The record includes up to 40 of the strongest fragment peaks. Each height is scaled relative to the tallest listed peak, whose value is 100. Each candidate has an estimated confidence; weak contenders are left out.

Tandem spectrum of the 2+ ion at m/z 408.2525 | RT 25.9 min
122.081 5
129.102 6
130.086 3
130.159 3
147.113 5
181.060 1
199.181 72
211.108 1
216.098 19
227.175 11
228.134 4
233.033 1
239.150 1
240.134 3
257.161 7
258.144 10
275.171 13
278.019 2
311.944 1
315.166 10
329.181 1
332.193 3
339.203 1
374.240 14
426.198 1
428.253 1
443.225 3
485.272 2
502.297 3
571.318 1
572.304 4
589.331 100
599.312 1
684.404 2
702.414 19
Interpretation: LISQVQK, probability 99%
Modifications: none; Calculated monoisotopic mass: 814.4913 Da; Error: -1.0 ppm; Matched intensity: 93%; Bond coverage: 6 of 6; From protein: Condensin-2 complex subunit D3 (NCAPD3, P42695); Location: 1188-1194; Precursor neutral mass: 814.490 Da
What each peak is: 129.102 (y1-H2O), 130.086 (y1-NH3), 147.113 (y1), 199.181 (a2), 216.098 (SQ internal), 227.175 (b2), 228.134 (QV internal), 257.161 (y2-H2O), 258.144 (y2-NH3), 275.171 (y2), 315.166 (SQV internal), 329.181 (ISQ internal), 374.240 (y3), 428.253 (ISQV internal), 443.225 (SQVQ internal), 485.272 (y4-NH3), 502.297 (y4), 571.318 (y5-H2O), 572.304 (y5-NH3), 589.331 (y5), 684.404 (y6-H2O), 702.414 (y6)

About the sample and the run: Species of origin: Homo sapiens. Protease: trypsin. Fragmentation by HCD.